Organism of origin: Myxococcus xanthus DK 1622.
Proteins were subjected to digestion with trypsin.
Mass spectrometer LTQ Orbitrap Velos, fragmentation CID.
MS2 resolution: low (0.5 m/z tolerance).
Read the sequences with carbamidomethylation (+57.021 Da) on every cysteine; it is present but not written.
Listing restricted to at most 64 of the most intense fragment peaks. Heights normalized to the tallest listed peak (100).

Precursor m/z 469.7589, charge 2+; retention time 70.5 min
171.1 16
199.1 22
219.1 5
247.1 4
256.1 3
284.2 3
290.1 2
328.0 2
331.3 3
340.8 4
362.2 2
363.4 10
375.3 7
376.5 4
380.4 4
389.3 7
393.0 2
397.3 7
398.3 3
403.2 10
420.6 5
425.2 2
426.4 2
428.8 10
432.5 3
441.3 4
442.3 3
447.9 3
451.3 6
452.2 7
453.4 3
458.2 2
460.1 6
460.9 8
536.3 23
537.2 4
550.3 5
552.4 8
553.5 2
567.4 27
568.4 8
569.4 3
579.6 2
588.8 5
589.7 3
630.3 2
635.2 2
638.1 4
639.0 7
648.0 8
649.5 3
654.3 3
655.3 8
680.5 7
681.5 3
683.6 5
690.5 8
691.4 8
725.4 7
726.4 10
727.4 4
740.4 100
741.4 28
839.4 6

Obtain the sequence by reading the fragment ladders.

The neutral mass is 937.503 Da for the 2+ precursor at m/z 469.7589.

y series, read from the C-terminus, starting from water plus a proton (19.018):
y2 290.1: +271.1 = a gap, perhaps D + R
y3 389.3: +99.2 = V
y4 536.3: +147.0 = F
y6 740.4: +204.1 = a gap, perhaps F + G, or G + M(+15.99)
y7 839.4: +99.0 = V
Last y -> MH+ (whole peptide): 99.1 = V

b series, read from the N-terminus, starting from a proton (1.007):
b2 199.1: +198.1 = a gap, perhaps P + T, or V + V
b3 256.1: +57.0 = G
b4 403.2: +147.1 = F
b5 550.3: +147.1 = F
b6 649.5: +99.2 = V
Beyond the last b ion, up to the whole peptide (MH+, less water): 271.0 = a gap, perhaps D + R

The steps fix VVGFFV[271.1 Da], where a mass stands for residues that they leave open.

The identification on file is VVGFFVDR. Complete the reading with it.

271.1: DR, 271.128 by calculation
Peptide mass: 937.502 Da (calculated).

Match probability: 0.99
Fragment annotation: 171.1 -> a2 | 199.1 -> b2 | 256.1 -> b3 | 290.1 -> y2 | 375.3 -> a4 | 389.3 -> y3 | 403.2 -> b4 | 536.3 -> y4 | 537.2 -> y4 iso1 | 550.3 -> b5 | 649.5 -> b6 | 740.4 -> y6 | 741.4 -> y6 iso1 | 839.4 -> y7